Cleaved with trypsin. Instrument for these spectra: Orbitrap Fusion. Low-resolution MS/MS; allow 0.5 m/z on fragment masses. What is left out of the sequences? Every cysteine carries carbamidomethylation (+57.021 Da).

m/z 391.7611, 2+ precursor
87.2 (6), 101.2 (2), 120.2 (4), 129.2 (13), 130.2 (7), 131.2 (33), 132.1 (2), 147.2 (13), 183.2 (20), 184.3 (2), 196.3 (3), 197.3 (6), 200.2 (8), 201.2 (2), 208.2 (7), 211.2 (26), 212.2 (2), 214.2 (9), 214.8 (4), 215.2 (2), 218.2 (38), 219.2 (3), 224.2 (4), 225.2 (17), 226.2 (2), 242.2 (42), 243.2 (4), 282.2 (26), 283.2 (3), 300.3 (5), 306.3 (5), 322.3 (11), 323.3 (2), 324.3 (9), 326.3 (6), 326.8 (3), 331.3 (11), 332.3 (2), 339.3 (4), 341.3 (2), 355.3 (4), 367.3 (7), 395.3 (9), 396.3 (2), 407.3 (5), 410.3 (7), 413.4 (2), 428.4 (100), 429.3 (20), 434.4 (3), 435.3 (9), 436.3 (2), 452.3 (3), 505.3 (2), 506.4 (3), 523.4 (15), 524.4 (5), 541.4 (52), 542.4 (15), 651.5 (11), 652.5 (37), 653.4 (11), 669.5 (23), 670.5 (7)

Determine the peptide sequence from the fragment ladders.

The neutral mass is 781.508 Da for the 2+ precursor at m/z 391.7611.

For the y series, read from the C-terminus and start from water plus a proton (19.018):
y1 147.2: +128.2 = K/Q
y2 218.2: +71.0 = A
y3 331.3: +113.1 = L/I
y4 428.4: +97.1 = P
y5 541.4: +113.0 = L/I
y6 669.5: +128.1 = K/Q
Spacing between the final y ion and MH+: 113.0 = L/I

b fragments, read from the N-terminus, starting with one proton (1.007):
b2 242.2: +241.2 = a gap that could be K/Q + L/I
b3 355.3: +113.1 = L/I
b4 452.3: +97.0 = P
Final b -> MH+ less water: 312.2 = tentatively R + R

The matched sequence, IQLPLAK, has a theoretical mass of 781.506 Da. The steps do not tell L from I or K from Q, so the letters chosen there are not shown by the ladders.

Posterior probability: 99%
Labelled peaks: 147.2 = y1; 218.2 = y2; 331.3 = y3; 428.4 = y4; 214.8 = y4(2+); 541.4 = y5; 669.5 = y6; 242.2 = b2; 355.3 = b3; 452.3 = b4; 129.2 = y1-H2O; 200.2 = y2-H2O; 410.3 = y4-H2O; 523.4 = y5-H2O; 651.5 = y6-H2O; 652.5 = y6-NH3; 224.2 = b2-H2O; 225.2 = b2-NH3; 434.4 = b4-H2O; 435.3 = b4-NH3; 214.2 = a2; 429.3 = y4 isotope; 436.3 = b4-NH3 isotope; 542.4 = y5 isotope; 653.4 = y6-NH3 isotope; 670.5 = y6 isotope